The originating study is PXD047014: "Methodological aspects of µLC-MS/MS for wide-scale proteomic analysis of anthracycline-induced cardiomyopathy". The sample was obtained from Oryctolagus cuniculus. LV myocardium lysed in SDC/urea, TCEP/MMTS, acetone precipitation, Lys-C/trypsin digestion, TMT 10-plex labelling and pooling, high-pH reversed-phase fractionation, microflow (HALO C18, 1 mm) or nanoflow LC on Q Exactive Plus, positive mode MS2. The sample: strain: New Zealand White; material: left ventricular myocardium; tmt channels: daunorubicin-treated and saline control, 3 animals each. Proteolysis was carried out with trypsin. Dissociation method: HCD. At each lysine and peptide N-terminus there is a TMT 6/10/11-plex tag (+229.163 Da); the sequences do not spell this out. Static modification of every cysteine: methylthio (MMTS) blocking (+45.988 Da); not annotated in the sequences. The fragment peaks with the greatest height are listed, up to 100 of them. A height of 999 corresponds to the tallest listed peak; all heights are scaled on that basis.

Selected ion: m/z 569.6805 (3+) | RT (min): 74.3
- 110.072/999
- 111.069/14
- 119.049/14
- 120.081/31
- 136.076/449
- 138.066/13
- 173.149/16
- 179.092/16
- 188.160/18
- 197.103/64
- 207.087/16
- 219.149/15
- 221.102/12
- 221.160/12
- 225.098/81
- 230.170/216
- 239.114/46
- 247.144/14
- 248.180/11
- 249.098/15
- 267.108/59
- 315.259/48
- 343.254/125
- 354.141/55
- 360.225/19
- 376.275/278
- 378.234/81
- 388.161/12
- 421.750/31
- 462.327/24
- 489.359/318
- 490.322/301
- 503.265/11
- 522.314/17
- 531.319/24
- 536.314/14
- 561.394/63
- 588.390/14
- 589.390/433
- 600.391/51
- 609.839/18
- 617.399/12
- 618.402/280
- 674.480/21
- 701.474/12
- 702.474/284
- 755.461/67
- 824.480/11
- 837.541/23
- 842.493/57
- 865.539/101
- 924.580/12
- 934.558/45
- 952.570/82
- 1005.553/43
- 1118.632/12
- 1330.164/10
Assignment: LFVIYSHELK - 70%; or LFVIYSHEIK - 25%
Precursor neutral mass: 1706.020 Da
Peak annotations (top candidate):
376.275  y1
489.359  y2
618.402  y3
755.461  y4
378.234  y4(2+)
842.493  y5
421.750  y5(2+)
1005.553  y6
1118.632  y7
343.254  b1
490.322  b2
589.390  b3
702.474  b4
865.539  b5
952.570  b6
609.839  b8(2+)
600.391  y3-H2O
824.480  y5-H2O
934.558  b6-H2O
536.314  b7-H2O(2+)
315.259  a1
462.327  a2
561.394  a3
674.480  a4
837.541  a5
924.580  a6
197.103  int SH-CO
207.087  int SH-H2O
219.149  int FV-CO
225.098  int SH
239.114  int HE-CO
247.144  int FV
249.098  int HE-H2O
267.108  int HE
354.141  int SHE
360.225  int FVI
388.161  int YSH
110.072  Imm-H
120.081  Imm-F
136.076  Imm-Y
230.170  tag ion